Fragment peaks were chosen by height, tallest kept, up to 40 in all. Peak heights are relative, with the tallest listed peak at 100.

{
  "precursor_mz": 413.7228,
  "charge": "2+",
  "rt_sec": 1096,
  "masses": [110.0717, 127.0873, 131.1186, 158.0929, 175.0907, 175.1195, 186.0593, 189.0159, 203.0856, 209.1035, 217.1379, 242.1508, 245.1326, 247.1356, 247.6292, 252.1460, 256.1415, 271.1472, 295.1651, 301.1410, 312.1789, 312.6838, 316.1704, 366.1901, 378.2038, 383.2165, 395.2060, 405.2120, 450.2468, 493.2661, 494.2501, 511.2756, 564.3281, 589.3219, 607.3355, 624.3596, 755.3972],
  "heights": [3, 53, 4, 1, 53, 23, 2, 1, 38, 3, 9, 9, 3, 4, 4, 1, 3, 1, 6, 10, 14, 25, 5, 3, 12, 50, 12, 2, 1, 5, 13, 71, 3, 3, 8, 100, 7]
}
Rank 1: AMLQAHR, very high, 99%
PTMs: none
Molecular formula: C34H59N13O9S
Share of listed intensity explained: 82%
Observed mass: 825.431 Da
Peak identities: 110.0717 imm H; 158.0929 y1-NH3; 175.0907 a2; 175.1195 y1; 203.0856 b2; 209.1035 int. AH; 217.1379 int. ML-CO; 242.1508 int. LQ; 245.1326 int. ML; 247.6292 y4-NH3++; 256.1415 y4++; 312.1789 y2; 312.6838 y5++; 316.1704 b3; 366.1901 y3-NH3; 378.2038 y6++; 383.2165 y3; 405.2120 precursor-NH3++; 450.2468 int. LQAH; 493.2661 y4-H2O; 494.2501 y4-NH3; 511.2756 y4; 607.3355 y5-NH3; 624.3596 y5; 755.3972 y6

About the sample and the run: The sample under study is from Homo sapiens. Fragmentation = HCD.